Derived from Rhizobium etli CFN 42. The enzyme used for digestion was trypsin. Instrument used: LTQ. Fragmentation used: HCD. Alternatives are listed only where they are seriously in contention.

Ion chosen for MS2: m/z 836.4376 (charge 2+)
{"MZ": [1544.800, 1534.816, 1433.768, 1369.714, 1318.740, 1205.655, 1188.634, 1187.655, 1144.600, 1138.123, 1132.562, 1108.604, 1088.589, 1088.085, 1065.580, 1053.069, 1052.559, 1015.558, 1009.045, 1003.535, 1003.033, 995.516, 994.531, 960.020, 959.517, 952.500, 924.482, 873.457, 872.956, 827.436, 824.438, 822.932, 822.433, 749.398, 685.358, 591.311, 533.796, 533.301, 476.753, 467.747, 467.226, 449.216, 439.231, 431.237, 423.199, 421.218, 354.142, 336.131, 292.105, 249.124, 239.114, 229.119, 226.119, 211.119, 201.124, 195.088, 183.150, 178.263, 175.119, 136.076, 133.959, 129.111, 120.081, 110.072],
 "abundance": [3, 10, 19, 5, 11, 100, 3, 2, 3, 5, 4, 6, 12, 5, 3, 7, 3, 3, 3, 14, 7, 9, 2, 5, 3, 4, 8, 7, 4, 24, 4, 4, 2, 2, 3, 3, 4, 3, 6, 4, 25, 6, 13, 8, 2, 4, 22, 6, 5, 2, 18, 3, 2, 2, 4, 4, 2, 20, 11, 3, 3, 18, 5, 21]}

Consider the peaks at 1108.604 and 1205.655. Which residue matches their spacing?
The distance between the peaks is 97.051, which fits the residue mass of proline (P), 97.053.

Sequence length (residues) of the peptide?
Its length is 15 residues.

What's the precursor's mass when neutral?
Result 1670.861 Da; calc: (m/z − 1.00728) × 2.

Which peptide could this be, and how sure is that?
1. HTDIPLASFVSSIER [secure]

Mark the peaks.
175.119 -> y1, 591.311 -> y5, 924.482 -> y8, 995.516 -> y9, 1108.604 -> y10, 1205.655 -> y11, 1318.740 -> y12, 1433.768 -> y13, 1534.816 -> y14, 239.114 -> b2, 354.142 -> b3, 467.226 -> b4, 1187.655 -> y11-H2O, 1188.634 -> y11-NH3, 336.131 -> b3-H2O, 449.216 -> b4-H2O, 211.119 -> a2, 439.231 -> a4, 827.436 -> precursor-H2O 2+, 201.124 -> internal SI, 229.119 -> internal DI, 110.072 -> immonium H, 120.081 -> immonium F

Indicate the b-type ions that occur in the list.
b2, b3 and b4.

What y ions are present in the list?
y1, y5, y8, y9, y10, y11, y12, y13 and y14.

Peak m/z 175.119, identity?
The ion y1 gives the peak at m/z 175.119; it corresponds to the last residue (R), charge 1+.

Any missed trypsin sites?
No site was missed.